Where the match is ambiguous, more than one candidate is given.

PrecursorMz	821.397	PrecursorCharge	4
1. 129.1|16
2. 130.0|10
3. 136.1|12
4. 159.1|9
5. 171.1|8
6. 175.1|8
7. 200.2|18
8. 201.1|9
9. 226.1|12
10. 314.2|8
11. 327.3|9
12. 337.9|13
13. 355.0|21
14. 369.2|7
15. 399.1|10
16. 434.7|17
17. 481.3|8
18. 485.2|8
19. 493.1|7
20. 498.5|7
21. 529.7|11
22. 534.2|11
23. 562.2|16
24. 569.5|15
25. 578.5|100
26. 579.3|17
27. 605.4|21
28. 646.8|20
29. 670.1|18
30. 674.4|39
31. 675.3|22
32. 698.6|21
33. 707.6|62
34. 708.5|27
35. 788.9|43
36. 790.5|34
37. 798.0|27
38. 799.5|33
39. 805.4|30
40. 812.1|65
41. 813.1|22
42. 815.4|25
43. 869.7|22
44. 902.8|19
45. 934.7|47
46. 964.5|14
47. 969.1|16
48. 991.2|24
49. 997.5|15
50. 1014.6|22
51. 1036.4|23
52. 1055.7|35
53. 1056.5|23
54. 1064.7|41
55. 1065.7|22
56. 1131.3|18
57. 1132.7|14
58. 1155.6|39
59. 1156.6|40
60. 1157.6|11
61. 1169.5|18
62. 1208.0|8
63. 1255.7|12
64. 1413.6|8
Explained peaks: 175.1 = y1, 337.9 = y6++, 369.2 = b3, 481.3 = b4-NH3 or y9++, 498.5 = b4, 578.5 = y11++, 674.4 = y6, 675.3 = y6 M+1, 805.4 = b14++, 934.7 = b16++, 991.2 = b17++, 1014.6 = y18++, 1064.7 = b18++, 1155.6 = y11, 1156.6 = b10, 1157.6 = b10 M+1, 1255.7 = b11
Peptide call: VRIEAENEKSVPQEEEIM[+15.9949]PPSSLPSNNSR (prob. 90%)
Mods: oxidation on M18 | Bonds covered: 10 of 28 | Source protein: Fragile X messenger ribonucleoprotein 1 (Fmr1, P35922) | Position in protein: 316-344 | Organism: Mus musculus | Precursor neutral mass: 3281.559 Da

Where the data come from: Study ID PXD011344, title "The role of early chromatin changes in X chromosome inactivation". organism=Mus musculus. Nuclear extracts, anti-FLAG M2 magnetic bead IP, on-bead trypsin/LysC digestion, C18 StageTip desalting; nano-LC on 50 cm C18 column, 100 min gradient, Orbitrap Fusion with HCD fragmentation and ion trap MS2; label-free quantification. Experimental condition: strain: TX1072 female embryonic stem cell line or derived clone; material: embryonic stem cell nuclear extract; extract: anti-FLAG immunoprecipitation, on-bead digest. Proteolysis: trypsin. The instrument was Orbitrap Fusion, and the fragmentation method was HCD. Fragment masses are of low resolution, good to about 0.5 m/z.